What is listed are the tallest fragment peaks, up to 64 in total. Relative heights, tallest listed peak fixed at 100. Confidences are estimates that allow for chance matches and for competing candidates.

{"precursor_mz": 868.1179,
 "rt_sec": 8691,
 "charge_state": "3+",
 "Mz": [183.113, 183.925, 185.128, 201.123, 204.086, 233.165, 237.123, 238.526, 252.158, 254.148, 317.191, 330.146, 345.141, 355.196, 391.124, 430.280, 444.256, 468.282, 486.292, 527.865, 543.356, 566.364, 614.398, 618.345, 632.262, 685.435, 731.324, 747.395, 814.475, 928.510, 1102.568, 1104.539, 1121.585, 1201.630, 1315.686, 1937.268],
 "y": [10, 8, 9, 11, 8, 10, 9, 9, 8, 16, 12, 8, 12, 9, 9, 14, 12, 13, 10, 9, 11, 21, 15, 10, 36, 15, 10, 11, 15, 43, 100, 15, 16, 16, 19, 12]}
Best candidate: LASLTPGFSGADVANVC(pam)NEAALIAAR [about even]
Fragment matches:
int SL-H2O	183.113
b2	185.128
int SL	201.123
b3-H2O	254.148
y3	317.191
y4	430.280
b5-H2O	468.282
b5	486.292
y5	543.356
y6	614.398
y7	685.435
y8	814.475
y9	928.510
y10	1102.568
y11	1201.630
y12	1315.686

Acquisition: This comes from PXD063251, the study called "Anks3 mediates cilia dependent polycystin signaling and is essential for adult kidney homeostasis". The analysed material came from Mus musculus. Sample details: strain: Pkd1 flox/flox; Pax8rtTA; TetOCre; material: primary kidney cell culture; extract: anti-Anks3 immunoprecipitate, 75 kDa gel band. For digestion, trypsin was used. Data acquired on Q Exactive Plus.